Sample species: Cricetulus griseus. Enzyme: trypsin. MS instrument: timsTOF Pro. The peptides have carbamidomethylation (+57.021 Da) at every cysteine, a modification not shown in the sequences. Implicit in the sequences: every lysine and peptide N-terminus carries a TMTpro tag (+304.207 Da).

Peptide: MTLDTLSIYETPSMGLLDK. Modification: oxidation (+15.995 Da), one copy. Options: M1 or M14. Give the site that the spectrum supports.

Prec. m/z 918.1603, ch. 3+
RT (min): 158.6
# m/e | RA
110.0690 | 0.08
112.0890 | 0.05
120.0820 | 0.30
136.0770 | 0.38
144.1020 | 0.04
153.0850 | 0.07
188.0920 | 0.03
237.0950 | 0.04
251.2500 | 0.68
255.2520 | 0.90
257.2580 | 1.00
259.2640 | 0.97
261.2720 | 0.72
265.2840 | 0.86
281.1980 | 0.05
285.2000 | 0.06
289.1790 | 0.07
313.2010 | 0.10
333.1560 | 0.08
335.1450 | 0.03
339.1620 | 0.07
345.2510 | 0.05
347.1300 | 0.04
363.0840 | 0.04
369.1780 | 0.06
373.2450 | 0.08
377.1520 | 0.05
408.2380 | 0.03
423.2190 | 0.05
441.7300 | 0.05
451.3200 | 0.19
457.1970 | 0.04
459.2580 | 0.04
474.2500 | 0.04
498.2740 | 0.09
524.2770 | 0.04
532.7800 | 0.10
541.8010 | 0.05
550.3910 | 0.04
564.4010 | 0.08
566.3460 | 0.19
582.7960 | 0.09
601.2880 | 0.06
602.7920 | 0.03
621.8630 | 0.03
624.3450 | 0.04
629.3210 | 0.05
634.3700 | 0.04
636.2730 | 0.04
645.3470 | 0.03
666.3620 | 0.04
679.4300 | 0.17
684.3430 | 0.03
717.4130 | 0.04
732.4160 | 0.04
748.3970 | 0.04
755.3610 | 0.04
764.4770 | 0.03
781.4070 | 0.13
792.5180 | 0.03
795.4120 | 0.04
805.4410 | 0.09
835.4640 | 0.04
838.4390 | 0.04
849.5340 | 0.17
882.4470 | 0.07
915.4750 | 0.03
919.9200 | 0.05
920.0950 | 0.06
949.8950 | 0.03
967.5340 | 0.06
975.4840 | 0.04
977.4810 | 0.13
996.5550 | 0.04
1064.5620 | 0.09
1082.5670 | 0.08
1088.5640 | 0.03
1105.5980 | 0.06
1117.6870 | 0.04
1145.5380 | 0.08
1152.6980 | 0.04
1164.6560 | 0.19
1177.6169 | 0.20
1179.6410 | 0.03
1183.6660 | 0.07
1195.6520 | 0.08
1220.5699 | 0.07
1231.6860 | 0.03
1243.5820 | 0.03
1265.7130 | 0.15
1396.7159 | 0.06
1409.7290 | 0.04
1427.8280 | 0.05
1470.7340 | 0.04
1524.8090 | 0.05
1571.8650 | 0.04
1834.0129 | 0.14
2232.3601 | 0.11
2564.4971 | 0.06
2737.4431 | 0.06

The modification is assigned to M1: M[+15.9949]TLDTLSIYETPSMGLLDK. Ion evidence (b4+ at 781.4070, y8+ at 1164.6560 and y9+ at 1265.7130) fits M1, not M14.

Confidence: 99%
Ions assigned: 136.0770 is imm Y | 1164.6560 is y8+ | 566.3460 is y2+ | 451.3200 is y1+ | 679.4300 is y3+ | 849.5340 is y5+ | 1265.7130 is y9+ | 781.4070 is b4+ | 1064.5620 is b7-H2O+ | 1082.5670 is b7+ | 1195.6520 is b8+ | 882.4470 is b5+ | 1524.8090 is b11-CH4SO+ | 717.4130 is b4-CH4SO+ | 624.3450 is y9-H2O++ | 792.5180 is y4+